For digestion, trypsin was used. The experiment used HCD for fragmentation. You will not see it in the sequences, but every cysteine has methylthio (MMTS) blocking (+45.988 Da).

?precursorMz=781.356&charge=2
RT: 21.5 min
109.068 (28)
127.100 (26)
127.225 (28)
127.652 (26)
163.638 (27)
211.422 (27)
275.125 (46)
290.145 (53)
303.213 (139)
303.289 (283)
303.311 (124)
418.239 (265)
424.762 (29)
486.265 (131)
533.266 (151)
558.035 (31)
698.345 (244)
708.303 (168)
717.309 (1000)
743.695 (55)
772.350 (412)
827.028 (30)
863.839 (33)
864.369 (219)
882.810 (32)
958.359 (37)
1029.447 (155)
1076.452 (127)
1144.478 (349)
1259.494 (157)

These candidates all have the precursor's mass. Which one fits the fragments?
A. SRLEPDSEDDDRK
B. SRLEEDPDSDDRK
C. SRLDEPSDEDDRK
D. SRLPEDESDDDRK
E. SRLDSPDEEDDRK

A fits best. Matched b and y ions stand at 11 for A, 9 for B, 9 for C, 9 for D and 7 for E.

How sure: high, 99%
Fragment ions:
  303.213 y2
  418.239 y3
  486.265 b4
  533.266 y4
  698.345 b6
  708.303 b12²⁺
  772.350 prec-H2O²⁺
  864.369 y7
  1029.447 b9
  1076.452 y9
  1144.478 b10
  1259.494 b11